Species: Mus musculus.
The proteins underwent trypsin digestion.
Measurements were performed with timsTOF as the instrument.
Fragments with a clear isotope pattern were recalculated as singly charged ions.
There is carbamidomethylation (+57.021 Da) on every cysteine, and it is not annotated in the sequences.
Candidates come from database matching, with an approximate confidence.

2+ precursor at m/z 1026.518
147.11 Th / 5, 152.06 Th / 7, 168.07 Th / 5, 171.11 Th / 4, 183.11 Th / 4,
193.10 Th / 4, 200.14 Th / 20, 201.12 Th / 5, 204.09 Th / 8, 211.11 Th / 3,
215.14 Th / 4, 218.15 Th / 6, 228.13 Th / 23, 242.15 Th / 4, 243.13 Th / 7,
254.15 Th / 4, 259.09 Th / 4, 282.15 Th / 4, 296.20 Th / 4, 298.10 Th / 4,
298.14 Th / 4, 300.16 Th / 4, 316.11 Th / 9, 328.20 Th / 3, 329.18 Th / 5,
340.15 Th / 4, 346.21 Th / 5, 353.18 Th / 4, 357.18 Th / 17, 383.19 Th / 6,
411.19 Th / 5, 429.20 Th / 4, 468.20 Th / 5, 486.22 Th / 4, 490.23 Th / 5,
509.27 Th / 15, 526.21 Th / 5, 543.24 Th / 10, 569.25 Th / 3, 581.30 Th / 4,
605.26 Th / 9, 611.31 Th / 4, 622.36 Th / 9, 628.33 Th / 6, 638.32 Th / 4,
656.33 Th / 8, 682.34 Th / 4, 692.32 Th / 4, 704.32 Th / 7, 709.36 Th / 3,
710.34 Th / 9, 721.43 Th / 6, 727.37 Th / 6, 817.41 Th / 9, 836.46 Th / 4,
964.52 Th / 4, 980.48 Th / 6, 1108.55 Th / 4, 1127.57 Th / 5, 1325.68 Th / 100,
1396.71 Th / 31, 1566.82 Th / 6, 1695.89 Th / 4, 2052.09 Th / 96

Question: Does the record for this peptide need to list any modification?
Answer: None.

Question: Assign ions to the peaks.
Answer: 147.11 [y1], 218.15 [y2], 346.21 [y3], 509.27 [y4], 622.36 [y5], 721.43 [y6], 836.46 [y7], 1127.57 [y9], 1325.68 [y11], 1396.71 [y12], 1566.82 [y14], 228.13 [b2], 357.18 [b3], 486.22 [b4], 543.24 [b5], 656.33 [b6], 727.37 [b7], 201.12 [y2-NH3], 328.20 [y3-H2O], 211.11 [b2-NH3], 340.15 [b3-NH3], 468.20 [b4-H2O], 526.21 [b5-NH3], 638.32 [b6-H2O], 709.36 [b7-H2O], 710.34 [b7-NH3], 200.14 [a2], 329.18 [a3], 628.33 [a6], 171.11 [int. GL], 215.14 [int. LE-CO], 242.15 [int. GLA], 243.13 [int. LE], 259.09 [int. EE], 282.15 [int. EGL-H2O], 298.10 [int. EEG-H2O], 300.16 [int. EGL], 316.11 [int. EEG], 429.20 [int. LEEG], 490.23 [int. PTYQ], 605.26 [int. PTYQD], 704.32 [int. PTYQDV]

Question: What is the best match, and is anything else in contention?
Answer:
- NLEEGLAPTYQDVLYQAK (confidence 99%)